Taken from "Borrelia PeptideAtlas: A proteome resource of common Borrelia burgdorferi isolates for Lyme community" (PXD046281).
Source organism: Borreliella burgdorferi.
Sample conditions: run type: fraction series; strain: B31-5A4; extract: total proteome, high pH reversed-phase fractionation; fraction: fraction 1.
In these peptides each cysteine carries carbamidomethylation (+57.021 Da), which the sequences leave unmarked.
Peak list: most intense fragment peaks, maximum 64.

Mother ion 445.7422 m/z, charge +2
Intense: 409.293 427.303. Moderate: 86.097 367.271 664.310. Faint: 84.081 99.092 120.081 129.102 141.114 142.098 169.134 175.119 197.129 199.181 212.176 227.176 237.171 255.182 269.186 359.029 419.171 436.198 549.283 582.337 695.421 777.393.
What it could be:
1) LIN(deam)LM(ox)NR (0.99)
Modifications: deamidation on N3 and oxidation on M5 | Molecular formula: C37H67N11O12S | Theoretical neutral mass: 889.4691 Da | Bonds covered: 5 of 6 | Residues the ladder does not order: M5-N6
Peak annotations: immonium L/I = 86.097, y5 = 664.310, y6 = 777.393, a2 = 199.181, y4 = 549.283, y3 = 436.198, y1 = 175.119, y3-NH3 = 419.171, b2 = 227.176